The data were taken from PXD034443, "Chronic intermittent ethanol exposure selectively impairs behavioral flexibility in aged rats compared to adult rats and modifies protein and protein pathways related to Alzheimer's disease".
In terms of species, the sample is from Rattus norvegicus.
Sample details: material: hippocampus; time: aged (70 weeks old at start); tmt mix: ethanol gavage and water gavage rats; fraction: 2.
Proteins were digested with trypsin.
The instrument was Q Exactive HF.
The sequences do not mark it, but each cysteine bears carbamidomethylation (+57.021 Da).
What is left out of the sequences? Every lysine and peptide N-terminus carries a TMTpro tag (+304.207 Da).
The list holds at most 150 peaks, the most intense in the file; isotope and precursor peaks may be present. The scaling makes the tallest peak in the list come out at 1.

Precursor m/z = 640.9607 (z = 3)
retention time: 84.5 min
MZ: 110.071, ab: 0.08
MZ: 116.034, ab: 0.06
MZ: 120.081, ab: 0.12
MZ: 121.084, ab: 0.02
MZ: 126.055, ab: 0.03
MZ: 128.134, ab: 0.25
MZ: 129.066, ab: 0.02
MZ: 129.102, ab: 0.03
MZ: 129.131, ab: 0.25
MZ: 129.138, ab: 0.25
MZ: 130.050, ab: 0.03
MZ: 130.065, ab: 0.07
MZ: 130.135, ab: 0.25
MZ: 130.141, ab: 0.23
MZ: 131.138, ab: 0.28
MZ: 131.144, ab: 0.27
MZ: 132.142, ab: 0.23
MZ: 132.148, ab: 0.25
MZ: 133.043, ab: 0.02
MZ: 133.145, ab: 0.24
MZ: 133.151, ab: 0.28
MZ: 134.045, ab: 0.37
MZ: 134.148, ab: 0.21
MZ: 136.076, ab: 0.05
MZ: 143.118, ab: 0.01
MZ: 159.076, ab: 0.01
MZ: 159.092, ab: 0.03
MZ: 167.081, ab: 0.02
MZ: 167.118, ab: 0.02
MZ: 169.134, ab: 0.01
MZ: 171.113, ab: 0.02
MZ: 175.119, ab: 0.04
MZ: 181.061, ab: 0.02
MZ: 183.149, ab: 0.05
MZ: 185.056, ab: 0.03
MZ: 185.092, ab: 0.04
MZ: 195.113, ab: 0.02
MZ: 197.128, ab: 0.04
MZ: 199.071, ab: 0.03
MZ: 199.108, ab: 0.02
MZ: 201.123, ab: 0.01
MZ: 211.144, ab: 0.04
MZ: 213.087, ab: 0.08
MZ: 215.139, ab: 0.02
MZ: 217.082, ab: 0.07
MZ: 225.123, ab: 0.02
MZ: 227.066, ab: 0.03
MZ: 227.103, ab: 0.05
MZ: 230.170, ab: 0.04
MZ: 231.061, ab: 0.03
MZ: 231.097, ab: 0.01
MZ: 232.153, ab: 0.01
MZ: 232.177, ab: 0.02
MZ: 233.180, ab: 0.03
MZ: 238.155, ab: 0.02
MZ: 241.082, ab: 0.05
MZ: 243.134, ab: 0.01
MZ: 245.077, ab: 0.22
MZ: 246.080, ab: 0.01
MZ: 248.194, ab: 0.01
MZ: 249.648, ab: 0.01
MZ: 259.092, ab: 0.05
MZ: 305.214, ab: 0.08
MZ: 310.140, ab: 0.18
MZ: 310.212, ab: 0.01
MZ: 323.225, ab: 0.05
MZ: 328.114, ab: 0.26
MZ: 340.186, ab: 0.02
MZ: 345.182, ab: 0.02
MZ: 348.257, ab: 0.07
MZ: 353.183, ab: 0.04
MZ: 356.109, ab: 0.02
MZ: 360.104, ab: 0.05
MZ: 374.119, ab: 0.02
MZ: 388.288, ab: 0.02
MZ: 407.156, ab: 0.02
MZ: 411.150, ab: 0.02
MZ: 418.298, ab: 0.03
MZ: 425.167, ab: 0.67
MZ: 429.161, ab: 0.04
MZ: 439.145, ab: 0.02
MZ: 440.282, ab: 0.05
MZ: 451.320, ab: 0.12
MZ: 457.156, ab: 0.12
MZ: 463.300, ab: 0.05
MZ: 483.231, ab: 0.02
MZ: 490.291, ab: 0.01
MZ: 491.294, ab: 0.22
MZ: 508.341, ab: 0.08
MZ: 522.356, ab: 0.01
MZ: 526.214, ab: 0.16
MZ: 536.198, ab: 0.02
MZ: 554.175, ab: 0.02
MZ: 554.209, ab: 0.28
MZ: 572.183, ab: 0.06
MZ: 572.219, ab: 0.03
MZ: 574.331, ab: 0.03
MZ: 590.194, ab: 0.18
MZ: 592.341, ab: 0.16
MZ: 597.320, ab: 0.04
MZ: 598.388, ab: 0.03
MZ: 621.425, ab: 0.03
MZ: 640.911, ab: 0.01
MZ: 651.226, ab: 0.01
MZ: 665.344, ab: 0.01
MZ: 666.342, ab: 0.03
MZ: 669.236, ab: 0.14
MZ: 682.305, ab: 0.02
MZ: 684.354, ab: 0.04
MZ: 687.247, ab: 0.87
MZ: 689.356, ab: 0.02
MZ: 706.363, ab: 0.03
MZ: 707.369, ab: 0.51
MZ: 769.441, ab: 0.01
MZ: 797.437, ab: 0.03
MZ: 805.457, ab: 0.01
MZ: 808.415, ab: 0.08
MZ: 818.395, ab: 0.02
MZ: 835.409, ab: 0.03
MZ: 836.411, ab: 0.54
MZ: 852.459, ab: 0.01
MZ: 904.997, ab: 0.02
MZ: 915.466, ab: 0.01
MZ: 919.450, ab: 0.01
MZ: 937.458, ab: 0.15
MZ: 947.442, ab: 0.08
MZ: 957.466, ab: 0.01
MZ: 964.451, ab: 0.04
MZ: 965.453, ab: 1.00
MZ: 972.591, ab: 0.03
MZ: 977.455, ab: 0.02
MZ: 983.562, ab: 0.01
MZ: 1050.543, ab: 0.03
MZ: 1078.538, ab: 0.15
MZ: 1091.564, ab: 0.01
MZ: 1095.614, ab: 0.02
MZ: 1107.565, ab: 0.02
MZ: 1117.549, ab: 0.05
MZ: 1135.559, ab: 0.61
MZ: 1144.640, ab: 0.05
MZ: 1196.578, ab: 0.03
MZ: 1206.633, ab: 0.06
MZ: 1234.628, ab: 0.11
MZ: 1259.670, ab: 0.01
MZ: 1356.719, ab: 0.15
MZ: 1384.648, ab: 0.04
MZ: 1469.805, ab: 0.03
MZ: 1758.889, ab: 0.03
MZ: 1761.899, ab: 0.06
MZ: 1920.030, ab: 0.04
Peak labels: y5+ at 590.194, y6+ +P at 687.247, b1+ +W at 491.294, b2+ +T at 592.341, b3+ +D at 707.369, b4+ +E at 836.411, b5+ +E at 965.453, b6+ +L at 1078.538, b7+ +G at 1135.559, b8+ +V at 1234.628, y1-H2O+ at 116.034, y2-H2O+ at 245.077, y3-H2O+ at 360.104, y5-H2O+ at 572.183, y6-H2O+ at 669.236, b2-H2O+ at 574.331, b3-H2O+ at 689.356, b4-H2O+ at 818.395, b5-H2O+ at 947.442, b7-H2O+ at 1117.549, a1+ at 463.300, a4+ at 808.415, a5+ at 937.458, a6+ at 1050.543, a7+ at 1107.565, a8+ at 1206.633, int LG-CO at 143.118, int PP-CO at 167.118, int VP-CO at 169.134, int LG at 171.113, int PD-CO at 185.092, int PP at 195.113, int VP at 197.128, int TD-H2O at 199.071, int PD at 213.087, int EL-CO at 215.139, int TD at 217.082, int EL-H2O at 225.123, int DD at 231.061, int EE-CO at 231.097, int EE-H2O at 241.082, int EL at 243.134, int EE at 259.092, int PPD at 310.140, int PDD at 328.114, int DEE-H2O at 356.109, int DEE at 374.119, int PPDD at 425.167, int PDDE at 457.156, int PPDDE at 554.209, W immonium at 159.092, cleaved tag at 305.214, reporter ion at 128.134, reporter ion at 129.131, reporter ion at 129.138, reporter ion at 130.135, reporter ion at 130.141, reporter ion at 131.138, reporter ion at 131.144, reporter ion at 132.142, reporter ion at 132.148, reporter ion at 133.145, reporter ion at 133.151, reporter ion at 134.148, y2-H2O+ isotope at 246.080
Proposed peptide: WTDEELGVPPDDED (0.99)
Modified residues: only the fixed ones
Monoisotopic mass: 1919.8597 Da
Precursor error: +0.3 ppm
Explained intensity: 77%
Cleavages seen: 9 of 13
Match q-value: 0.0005
Source protein: NADH dehydrogenase [ubiquinone] 1 beta subcomplex subunit 2, mitochondrial (Ndufb2, A6IEV7)
Measured neutral mass: 1919.860 Da